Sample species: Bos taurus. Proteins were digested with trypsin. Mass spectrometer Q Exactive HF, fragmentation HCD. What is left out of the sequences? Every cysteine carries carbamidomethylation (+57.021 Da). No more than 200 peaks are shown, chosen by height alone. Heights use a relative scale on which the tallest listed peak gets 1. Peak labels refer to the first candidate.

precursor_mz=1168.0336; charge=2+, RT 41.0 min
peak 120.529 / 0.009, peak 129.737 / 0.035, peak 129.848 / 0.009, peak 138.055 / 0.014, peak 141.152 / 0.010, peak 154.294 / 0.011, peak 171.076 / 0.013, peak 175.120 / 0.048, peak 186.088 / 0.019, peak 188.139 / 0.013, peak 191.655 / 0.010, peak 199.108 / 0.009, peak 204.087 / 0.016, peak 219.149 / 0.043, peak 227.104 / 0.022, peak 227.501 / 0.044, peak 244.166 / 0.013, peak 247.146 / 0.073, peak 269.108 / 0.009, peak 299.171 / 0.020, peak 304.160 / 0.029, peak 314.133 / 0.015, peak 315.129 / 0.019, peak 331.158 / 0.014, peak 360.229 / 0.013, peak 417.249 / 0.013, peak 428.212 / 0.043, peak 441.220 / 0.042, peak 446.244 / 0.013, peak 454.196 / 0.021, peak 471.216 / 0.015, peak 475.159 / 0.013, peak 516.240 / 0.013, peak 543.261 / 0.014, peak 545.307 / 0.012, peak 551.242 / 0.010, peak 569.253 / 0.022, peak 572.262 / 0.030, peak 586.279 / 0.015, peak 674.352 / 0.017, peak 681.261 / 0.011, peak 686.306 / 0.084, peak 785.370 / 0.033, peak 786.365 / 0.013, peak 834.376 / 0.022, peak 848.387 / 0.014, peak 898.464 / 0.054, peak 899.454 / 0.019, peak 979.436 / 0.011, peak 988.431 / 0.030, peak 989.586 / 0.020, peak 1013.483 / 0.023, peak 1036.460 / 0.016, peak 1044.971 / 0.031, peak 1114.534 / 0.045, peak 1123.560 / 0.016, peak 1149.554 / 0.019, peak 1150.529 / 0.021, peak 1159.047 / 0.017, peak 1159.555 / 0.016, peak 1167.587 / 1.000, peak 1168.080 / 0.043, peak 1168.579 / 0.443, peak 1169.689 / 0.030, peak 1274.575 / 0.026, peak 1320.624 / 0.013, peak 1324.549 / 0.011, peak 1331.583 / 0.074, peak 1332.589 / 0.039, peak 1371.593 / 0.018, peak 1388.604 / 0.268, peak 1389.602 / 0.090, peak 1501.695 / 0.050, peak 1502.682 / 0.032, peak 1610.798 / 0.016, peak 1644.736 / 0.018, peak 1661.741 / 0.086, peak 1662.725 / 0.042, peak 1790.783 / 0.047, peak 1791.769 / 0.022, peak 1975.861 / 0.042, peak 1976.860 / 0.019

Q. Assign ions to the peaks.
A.
y1 +R	175.120
y2 +E	304.160
y3 +H	441.220
y4 +M	572.262
y5 +N	686.306
y6 +V	785.370
y7 +L	898.464
y8 +D	1013.483
y9 +T	1114.534
y10 +C	1274.575
y11 +G	1331.583
y12 +G	1388.604
y13 +I	1501.695
y14 +C	1661.741
y15 +E	1790.783
y17 +GQ	1975.861
y17++	988.431
y18++ +I	1044.971
b2 +VF	247.146
b3 +I	360.229
b4 +G	417.249
b5 +Q	545.307
b6 +E	674.352
b7 +C	834.376
y12-NH3	1371.593
y17-H2O++	979.436
y18-NH3++	1036.460
a2	219.149
prec-H2O++	1159.047
internal GQ	186.088
internal MH	269.108
internal IGQ	299.171
internal GQE	315.129
internal IGQE	428.212
internal FIGQ	446.244
internal GQEC	475.159
prec-H2O++ M+1	1159.555
y11 M+1	1332.589
y12 M+1	1389.602
y17 M+1	1976.860

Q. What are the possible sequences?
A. VFIGQECIGGCTDLVNMHER
Confidence: almost certain

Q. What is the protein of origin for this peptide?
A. Glutaredoxin-1 (GLRX, P10575), residues 73 to 92; it is shared, with other genes numbering 1.